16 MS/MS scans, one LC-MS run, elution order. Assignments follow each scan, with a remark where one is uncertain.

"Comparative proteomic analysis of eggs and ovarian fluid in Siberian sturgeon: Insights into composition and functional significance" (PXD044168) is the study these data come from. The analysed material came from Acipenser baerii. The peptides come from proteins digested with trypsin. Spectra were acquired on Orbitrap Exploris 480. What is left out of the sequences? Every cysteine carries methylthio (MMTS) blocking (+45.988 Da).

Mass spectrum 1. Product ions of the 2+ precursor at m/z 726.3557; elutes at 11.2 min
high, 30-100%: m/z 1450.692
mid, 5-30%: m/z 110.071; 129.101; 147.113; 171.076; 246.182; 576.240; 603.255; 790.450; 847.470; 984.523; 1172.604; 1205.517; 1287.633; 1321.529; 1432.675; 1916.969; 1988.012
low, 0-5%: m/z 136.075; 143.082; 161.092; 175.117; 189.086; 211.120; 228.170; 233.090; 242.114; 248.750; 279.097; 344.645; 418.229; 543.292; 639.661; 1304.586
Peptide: YDSTHGPFKGDVK selected as M+1 - confident, 99%
Explained intensity: 82%
Backbone bonds with an ion: 9 of 12
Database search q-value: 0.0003
Peak assignments:
110.071 immonium H
129.101 y1-H2O
136.075 immonium Y
147.113 y1
161.092 int. ST-CO
171.076 int. ST-H2O
189.086 int. ST
228.170 y2-H2O
246.182 y2
279.097 b2
418.229 y4
543.292 y10 2+
603.255 b11 2+
790.450 y7
847.470 y8
984.523 y9
1172.604 y11
1205.517 b11
1287.633 y12
1304.586 b12
1450.692 precursor

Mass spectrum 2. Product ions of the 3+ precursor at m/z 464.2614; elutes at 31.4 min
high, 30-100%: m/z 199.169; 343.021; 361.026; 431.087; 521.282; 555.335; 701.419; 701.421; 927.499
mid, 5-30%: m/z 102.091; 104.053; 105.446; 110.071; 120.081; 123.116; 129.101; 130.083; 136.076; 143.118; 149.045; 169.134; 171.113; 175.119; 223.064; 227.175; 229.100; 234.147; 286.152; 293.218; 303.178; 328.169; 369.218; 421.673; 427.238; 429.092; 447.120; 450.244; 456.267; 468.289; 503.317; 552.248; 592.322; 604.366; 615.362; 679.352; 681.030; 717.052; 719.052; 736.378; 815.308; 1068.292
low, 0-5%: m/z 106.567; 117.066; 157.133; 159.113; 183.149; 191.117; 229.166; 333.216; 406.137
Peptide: KPMVVVGSAAFQR selected as M+1 - confident, 99%
Explained intensity: 23%
Backbone bonds with an ion: 9 of 12
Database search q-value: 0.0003
Peak assignments:
104.053 immonium M
120.081 immonium F
175.119 y1
286.152 y2-NH3
303.178 y2
328.169 int. PMV
427.238 int. PMVV
450.244 y3
456.267 b4
521.282 y4
555.335 b5
592.322 y5
679.352 y6
736.378 y7

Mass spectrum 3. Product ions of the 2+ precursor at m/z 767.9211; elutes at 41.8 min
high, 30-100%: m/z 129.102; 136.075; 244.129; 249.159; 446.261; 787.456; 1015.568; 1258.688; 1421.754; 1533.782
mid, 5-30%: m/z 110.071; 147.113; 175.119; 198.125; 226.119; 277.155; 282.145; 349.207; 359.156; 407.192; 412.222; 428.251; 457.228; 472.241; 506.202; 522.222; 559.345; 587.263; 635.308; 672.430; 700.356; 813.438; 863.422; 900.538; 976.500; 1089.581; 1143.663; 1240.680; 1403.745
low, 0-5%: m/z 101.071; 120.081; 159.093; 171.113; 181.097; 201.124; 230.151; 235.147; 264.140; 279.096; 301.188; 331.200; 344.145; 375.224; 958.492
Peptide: IYN(+0.98)KDIDILPTTK - confident, 99%
Explained intensity: 80%
Backbone bonds with an ion: 11 of 12
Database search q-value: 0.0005
Peak assignments:
129.102 y1-H2O
136.075 immonium Y
147.113 y1
230.151 y2-H2O
244.129 int. N(+0.98)K
249.159 a2
277.155 b2
279.096 int. YN(+0.98)
331.200 y3-H2O
344.145 int. DID
349.207 y3
359.156 int. N(+0.98)KD
407.192 int. YN(+0.98)K
428.251 y4-H2O
446.261 y4
457.228 int. DIDI
472.241 int. N(+0.98)KDI
522.222 int. YN(+0.98)KD
559.345 y5
635.308 b5
672.430 y6
787.456 y7
863.422 b7
900.538 y8
958.492 b8-H2O
976.500 b8
1015.568 y9
1089.581 b9
1143.663 y10
1240.680 y11-H2O
1258.688 y11
1403.745 y12-H2O
1421.754 y12

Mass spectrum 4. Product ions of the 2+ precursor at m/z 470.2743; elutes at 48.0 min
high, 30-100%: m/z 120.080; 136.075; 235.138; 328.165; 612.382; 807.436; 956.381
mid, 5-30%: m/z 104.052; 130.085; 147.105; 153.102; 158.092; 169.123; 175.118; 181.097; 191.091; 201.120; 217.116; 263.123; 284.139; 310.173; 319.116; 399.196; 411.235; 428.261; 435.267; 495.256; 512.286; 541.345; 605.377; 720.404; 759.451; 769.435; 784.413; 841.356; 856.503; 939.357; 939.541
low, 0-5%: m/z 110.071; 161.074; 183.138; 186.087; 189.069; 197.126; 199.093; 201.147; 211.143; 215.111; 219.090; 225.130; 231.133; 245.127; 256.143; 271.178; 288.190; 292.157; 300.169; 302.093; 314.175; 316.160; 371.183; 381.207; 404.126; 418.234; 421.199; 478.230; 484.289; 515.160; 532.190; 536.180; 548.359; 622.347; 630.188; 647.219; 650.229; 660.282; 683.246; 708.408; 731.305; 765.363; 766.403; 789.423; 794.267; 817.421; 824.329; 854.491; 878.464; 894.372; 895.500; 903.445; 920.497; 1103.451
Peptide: T(-18.01)PFALPVGR - probable, 90%
Explained intensity: 44%
Backbone bonds with an ion: 7 of 8
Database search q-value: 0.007
Peak assignments:
120.080 immonium F
153.102 a2
158.092 y1-NH3
175.118 y1
181.097 b2
211.143 int. LP
215.111 y2-NH3
245.127 int. PF
271.178 y5 2+
300.169 a3
328.165 b3
411.235 y4-NH3
428.261 y4
484.289 a5
512.286 b5
541.345 y5
612.382 y6
708.408 b7
759.451 y7
856.503 y8
939.541 precursor

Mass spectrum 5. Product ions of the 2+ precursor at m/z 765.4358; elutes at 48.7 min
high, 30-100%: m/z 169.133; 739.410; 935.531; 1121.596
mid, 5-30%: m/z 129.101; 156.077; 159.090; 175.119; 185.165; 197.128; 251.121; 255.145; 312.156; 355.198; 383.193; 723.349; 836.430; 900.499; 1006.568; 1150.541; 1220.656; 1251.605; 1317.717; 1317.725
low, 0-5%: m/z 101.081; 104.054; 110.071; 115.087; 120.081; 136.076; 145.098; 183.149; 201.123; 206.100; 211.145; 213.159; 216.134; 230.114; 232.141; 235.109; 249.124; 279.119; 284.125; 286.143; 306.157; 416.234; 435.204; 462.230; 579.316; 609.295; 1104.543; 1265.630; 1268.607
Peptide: VIPVN(+0.98)APVPPELQR - confident, 99%
Explained intensity: 65%
Backbone bonds with an ion: 7 of 13
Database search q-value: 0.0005
Peak assignments:
169.133 int. PV-CO
175.119 y1
183.149 int. IP-CO
185.165 a2
197.128 int. PV
211.145 int. IP
213.159 b2
284.125 int. N(+0.98)AP
312.156 int. PVN(+0.98)
383.193 int. PVN(+0.98)A
579.316 int. PVN(+0.98)APV
739.410 y6
935.531 y8
1006.568 y9
1121.596 y10
1220.656 y11
1317.717 y12

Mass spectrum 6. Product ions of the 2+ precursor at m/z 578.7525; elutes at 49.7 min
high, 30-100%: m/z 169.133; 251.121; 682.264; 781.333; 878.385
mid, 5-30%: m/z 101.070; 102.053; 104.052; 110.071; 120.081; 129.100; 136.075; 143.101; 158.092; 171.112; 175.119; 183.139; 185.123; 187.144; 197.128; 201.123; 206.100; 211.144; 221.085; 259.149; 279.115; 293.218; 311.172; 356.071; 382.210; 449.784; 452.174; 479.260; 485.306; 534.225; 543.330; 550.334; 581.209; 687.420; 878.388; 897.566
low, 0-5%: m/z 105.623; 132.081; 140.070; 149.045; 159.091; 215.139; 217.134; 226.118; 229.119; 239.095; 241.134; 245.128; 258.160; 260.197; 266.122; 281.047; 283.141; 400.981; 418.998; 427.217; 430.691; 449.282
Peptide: MFPVTECGAR - confident, 99%
Explained intensity: 58%
Backbone bonds with an ion: 5 of 9
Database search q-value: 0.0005
Peptide ends: one end was not made by the enzyme
Peak assignments:
104.052 immonium M
120.081 immonium F
158.092 y1-NH3
169.133 int. PV-CO
175.119 y1
197.128 int. PV
201.123 int. VT
217.134 int. FP-CO
245.128 int. FP
251.121 a2
279.115 b2
427.217 int. PVTE
430.691 y8-H2O 2+
452.174 y4
682.264 y6
781.333 y7
878.385 y8

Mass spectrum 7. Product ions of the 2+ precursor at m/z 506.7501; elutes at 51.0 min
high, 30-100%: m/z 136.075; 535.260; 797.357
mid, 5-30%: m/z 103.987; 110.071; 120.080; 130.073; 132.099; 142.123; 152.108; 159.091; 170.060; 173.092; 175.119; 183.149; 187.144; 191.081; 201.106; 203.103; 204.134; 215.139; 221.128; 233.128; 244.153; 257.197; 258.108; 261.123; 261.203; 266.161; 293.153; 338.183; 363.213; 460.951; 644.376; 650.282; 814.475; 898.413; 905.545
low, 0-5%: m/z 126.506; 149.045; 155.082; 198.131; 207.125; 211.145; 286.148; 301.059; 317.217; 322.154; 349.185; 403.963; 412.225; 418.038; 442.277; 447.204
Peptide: LTFDWSSR selected as M+1 - confident, 99%
Explained intensity: 32%
Backbone bonds with an ion: 6 of 7
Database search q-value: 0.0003
Peak assignments:
120.080 immonium F
159.091 immonium W
175.119 y1
187.144 a2
215.139 b2
349.185 y3
535.260 y4
650.282 y5
797.357 y6
898.413 y7

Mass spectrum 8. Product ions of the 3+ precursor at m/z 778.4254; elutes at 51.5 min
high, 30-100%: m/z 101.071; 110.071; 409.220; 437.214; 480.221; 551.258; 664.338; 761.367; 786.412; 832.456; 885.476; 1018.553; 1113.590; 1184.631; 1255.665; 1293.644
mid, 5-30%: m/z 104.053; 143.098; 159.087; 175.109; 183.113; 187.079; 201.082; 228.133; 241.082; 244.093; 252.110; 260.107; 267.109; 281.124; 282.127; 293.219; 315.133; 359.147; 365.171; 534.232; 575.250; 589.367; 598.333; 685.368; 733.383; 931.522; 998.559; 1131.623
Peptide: QVANM(+15.99)TKPTTIISVAGDTVTLR selected as M+1 - probable, 90%
Explained intensity: 22%
Backbone bonds with an ion: 7 of 21
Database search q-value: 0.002
Peak assignments:
101.071 a1
104.053 immonium M
228.133 b2
244.093 int. AGD
589.367 y5
786.412 b15 2+
832.456 y8
931.522 y9
1018.553 y10
1131.623 y11

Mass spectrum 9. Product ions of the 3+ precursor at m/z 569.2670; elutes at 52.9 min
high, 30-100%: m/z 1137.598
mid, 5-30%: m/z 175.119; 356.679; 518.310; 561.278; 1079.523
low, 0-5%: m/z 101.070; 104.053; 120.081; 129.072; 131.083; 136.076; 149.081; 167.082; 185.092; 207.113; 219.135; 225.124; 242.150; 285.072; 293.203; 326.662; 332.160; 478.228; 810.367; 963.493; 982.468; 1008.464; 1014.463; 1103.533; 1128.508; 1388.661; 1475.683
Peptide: MPSFLNDEDHPFVR selected as M+2 - probable, 90%
Explained intensity: 15%
Backbone bonds with an ion: 6 of 13
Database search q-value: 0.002
Peak assignments:
104.053 immonium M
120.081 immonium F
175.119 y1
518.310 y4
1014.463 y8
1128.508 y9
1388.661 y11
1475.683 y12

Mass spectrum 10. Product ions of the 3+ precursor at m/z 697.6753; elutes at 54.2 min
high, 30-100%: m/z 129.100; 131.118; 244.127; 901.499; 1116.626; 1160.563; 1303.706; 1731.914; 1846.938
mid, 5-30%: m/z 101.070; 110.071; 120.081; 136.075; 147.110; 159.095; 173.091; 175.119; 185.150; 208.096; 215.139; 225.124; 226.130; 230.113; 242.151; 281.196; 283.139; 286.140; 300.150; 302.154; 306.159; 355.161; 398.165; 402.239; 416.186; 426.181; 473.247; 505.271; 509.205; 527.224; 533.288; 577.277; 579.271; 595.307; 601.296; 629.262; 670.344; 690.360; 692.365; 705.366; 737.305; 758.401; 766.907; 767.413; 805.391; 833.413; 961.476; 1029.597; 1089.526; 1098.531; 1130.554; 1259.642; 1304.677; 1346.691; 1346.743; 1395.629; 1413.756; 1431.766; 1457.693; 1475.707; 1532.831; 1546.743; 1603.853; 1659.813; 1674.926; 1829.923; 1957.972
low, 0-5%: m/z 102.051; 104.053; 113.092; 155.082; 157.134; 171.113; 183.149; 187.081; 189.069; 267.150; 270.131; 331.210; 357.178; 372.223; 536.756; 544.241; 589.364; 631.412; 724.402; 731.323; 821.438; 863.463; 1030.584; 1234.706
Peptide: LEGMLAESVAQQYHMAGVR selected as M+1 - confident, 99%
Explained intensity: 23%
Backbone bonds with an ion: 14 of 18
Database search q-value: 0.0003
Peak assignments:
101.070 immonium Q
104.053 immonium M
110.071 immonium H
136.075 immonium Y
175.119 y1
215.139 a2
225.124 b2-H2O
267.150 y5 2+
300.150 b3
302.154 int. GML
331.210 y3
402.239 y4
533.288 y5
536.756 y9-NH3 2+
670.344 y6
833.413 y7
961.476 y8
1089.526 y9
1160.563 y10
1259.642 y11
1457.693 y13-H2O
1475.707 y13
1546.743 y14
1659.813 y15

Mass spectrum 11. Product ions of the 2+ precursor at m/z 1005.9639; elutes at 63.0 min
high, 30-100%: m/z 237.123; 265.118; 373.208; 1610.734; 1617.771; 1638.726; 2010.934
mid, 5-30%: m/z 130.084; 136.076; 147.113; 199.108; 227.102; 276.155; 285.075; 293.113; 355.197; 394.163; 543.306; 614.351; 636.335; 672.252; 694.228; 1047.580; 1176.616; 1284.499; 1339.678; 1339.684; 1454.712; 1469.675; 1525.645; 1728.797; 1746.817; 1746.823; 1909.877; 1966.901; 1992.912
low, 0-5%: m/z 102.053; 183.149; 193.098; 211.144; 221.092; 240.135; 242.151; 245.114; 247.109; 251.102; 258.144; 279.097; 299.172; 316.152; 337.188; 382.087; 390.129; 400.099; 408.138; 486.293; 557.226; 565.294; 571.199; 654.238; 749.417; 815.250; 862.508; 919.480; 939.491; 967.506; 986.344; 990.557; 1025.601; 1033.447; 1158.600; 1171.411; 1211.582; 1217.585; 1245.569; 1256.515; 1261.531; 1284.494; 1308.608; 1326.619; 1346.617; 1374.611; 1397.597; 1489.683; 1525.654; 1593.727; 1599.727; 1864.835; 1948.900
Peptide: TYEYDYEGQLLAGLPEK with a sodium ion in place of a proton (+21.982 Da); the site is not settled - probable, 90%
Peak assignments:
130.084 y1-NH3
136.076 immonium Y
147.113 y1
183.149 int. LP-CO
199.108 int. PE-CO
211.144 int. LP
227.102 int. PE
237.123 a2
242.151 int. QL
247.109 b2-H2O
251.102 int. YD-CO
258.144 y2-H2O
265.118 b2
276.155 y2
279.097 int. YD
293.113 int. YE
299.172 int. GQL
355.197 y3-H2O
373.208 y3
390.129 int. EYD-H2O
394.163 b3
408.138 int. EYD
486.293 y4
543.306 y5
557.226 b4
571.199 int. YEYD
614.351 y6
654.238 b5-H2O
672.252 b5
986.344 b7
1025.601 y10
1158.600 y11-H2O
1171.411 b9
1176.616 y11
1256.515 a10
1284.499 b10
1339.684 y12
1397.597 b11
1454.712 y13
1525.645 b13
1610.734 a14
1617.771 y14
1638.726 b14
1728.797 y15-H2O
1746.817 y15
1864.835 b16
1909.877 y16
2010.934 precursor

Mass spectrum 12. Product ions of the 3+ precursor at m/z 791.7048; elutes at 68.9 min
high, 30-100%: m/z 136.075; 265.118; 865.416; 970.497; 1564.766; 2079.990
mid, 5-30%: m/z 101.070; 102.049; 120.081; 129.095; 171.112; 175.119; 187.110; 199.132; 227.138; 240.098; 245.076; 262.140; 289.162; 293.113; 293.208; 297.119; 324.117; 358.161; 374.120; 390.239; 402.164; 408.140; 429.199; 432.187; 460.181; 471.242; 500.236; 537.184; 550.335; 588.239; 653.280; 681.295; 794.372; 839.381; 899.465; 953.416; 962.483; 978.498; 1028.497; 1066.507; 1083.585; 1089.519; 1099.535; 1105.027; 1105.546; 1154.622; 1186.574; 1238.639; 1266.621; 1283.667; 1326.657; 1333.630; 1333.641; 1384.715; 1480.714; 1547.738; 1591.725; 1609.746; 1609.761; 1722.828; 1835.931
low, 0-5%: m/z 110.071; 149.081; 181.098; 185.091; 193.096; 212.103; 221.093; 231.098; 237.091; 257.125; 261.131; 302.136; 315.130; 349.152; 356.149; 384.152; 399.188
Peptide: YEDELIEFFSHETENVKDK selected as M+1 - confident, 99%
Explained intensity: 37%
Backbone bonds with an ion: 13 of 18
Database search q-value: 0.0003
Peak assignments:
110.071 immonium H
120.081 immonium F
136.075 immonium Y
187.110 y3-NH3 2+
262.140 y2
265.118 a2
293.113 b2
358.161 int. DEL
374.120 int. EDE
390.239 y3
408.140 b3
537.184 b4
962.483 y8
1099.535 y9
1105.027 y18 2+
1186.574 y10
1333.641 y11
1480.714 y12
1591.725 y13-H2O
1609.746 y13
1722.828 y14
1835.931 y15
2079.990 y17

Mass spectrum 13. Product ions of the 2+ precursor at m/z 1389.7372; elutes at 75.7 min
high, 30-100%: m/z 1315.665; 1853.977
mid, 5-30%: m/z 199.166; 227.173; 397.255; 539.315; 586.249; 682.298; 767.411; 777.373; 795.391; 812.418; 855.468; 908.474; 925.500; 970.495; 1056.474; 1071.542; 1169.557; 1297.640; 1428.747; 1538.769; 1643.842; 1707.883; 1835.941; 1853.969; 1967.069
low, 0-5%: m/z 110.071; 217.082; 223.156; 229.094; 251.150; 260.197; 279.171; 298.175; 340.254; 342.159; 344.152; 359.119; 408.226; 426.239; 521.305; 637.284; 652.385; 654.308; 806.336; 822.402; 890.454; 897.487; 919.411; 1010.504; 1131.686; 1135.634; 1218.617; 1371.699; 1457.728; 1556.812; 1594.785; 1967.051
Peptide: LLIN(+0.98)NNEIPLSQLPFTDSSGNIHIK - possible, 40%; else LLINN(+0.98)NEIPLSQLPFTDSSGNIHIK - possible, 40%; else LLINNN(+0.98)EIPLSQLPFTDSSGNIHIK - unlikely, 15%
Peak assignments, taking the likeliest candidate:
110.071 immonium H
217.082 int. TD
223.156 int. IH-CO
227.173 b2
229.094 int. NN
251.150 int. IH
260.197 y2
298.175 int. PLS
397.255 y3
539.315 int. PLSQL
795.391 b7-NH3
812.418 b7
855.468 y8
908.474 b8-NH3
925.500 b8
970.495 y9
1071.542 y10
1135.634 b10
1218.617 y11
1315.665 y12
1428.747 y13
1556.812 y14
1643.842 y15
1853.977 y17
1967.051 y18

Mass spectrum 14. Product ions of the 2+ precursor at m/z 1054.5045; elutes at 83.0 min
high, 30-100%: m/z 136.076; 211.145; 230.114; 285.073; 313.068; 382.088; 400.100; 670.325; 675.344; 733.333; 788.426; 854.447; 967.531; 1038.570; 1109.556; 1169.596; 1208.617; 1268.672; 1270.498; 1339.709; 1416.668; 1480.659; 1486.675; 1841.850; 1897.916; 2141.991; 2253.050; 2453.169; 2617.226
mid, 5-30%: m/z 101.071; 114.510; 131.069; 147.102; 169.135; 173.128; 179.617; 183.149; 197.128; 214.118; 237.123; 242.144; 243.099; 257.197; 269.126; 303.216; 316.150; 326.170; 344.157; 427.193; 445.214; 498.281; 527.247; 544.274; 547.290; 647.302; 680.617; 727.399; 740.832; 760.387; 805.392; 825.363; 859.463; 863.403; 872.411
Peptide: ESDYSWAVMAIAIGDHSVR selected as M+1 - probable, 90%
Explained intensity: 22%
Backbone bonds with an ion: 8 of 18
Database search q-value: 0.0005
Peak assignments:
136.076 immonium Y
498.281 y4
670.325 y6
854.447 y8
967.531 y9
1038.570 y10
1169.596 y11
1268.672 y12
1339.709 y13

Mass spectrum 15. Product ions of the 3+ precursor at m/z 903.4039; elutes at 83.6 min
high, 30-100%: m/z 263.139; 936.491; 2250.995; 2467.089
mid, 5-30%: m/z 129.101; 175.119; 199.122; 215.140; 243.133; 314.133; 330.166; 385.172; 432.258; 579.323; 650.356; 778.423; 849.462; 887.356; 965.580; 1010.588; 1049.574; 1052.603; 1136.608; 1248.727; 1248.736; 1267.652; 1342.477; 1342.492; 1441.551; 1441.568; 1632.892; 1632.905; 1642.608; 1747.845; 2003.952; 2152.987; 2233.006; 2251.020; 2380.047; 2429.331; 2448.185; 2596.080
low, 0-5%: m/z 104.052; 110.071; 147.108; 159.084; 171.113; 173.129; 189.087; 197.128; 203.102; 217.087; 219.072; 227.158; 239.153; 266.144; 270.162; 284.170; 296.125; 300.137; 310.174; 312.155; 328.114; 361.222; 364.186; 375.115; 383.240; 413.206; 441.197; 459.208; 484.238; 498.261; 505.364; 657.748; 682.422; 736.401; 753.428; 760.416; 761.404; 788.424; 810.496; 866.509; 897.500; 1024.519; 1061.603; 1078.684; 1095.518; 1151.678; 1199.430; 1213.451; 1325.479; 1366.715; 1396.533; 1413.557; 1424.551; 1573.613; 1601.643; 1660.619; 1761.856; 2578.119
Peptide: IESEPCQQETEVMSLSAQAFAVSR and a sodium ion in place of a proton (+21.982 Da), position not fixed by the fragments - probable, 90%
Peak assignments:
104.052 immonium M
171.113 int. AV
175.119 y1
215.140 a2
243.133 b2
296.125 int. SEP-H2O
312.155 b3-H2O
314.133 int. SEP
330.166 b3
361.222 y3
375.115 int. PCQ
432.258 y4
441.197 b4-H2O
459.208 b4
579.323 y5
650.356 y6
760.416 y7-H2O
761.404 y7-NH3
778.423 y7
849.462 y8
936.491 y9
1049.574 y10
1136.608 y11
1213.451 b10
1267.652 y12
1325.479 b11-NH3
1342.492 b11
1366.715 y13
1413.557 a12
1424.551 b12-NH3
1441.551 b12
1642.608 b14-NH3
1747.845 y16
2003.952 y18
2578.119 y23-NH3

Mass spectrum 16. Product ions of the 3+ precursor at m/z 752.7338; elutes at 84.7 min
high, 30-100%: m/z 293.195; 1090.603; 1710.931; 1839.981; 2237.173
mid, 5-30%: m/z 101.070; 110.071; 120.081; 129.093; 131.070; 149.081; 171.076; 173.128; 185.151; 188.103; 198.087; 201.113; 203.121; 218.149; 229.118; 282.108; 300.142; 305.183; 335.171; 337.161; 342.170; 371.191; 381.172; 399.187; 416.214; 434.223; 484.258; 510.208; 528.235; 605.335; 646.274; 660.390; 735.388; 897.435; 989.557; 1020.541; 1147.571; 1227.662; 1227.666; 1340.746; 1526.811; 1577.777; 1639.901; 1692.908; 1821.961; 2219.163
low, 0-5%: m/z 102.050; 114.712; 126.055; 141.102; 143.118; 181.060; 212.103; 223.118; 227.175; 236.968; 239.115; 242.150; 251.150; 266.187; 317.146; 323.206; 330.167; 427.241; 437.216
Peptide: QSTVEALGELHTTIDLIESAK selected as M+1 - confident, 99%
Explained intensity: 53%
Backbone bonds with an ion: 14 of 20
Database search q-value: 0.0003
Peak assignments:
101.070 a1
110.071 immonium H
188.103 a2
198.087 b2-H2O
218.149 y2
227.175 int. LI
229.118 int. VE
239.115 int. HT
242.150 int. ALG
251.150 int. LH
305.183 y3
317.146 b3
330.167 int. TVE
371.191 int. EALG
399.187 b4-NH3
416.214 b4
434.223 y4
437.216 int. GELH
528.235 b5-NH3
605.335 y11-H2O 2+
660.390 y6
897.435 b9-H2O
989.557 y9
1020.541 y19 2+
1090.603 y10
1147.571 b11-H2O
1227.662 y11
1340.746 y12
1526.811 y14
1577.777 b15-H2O
1639.901 y15
1692.908 y16-H2O
1710.931 y16
1821.961 b17
1839.981 y17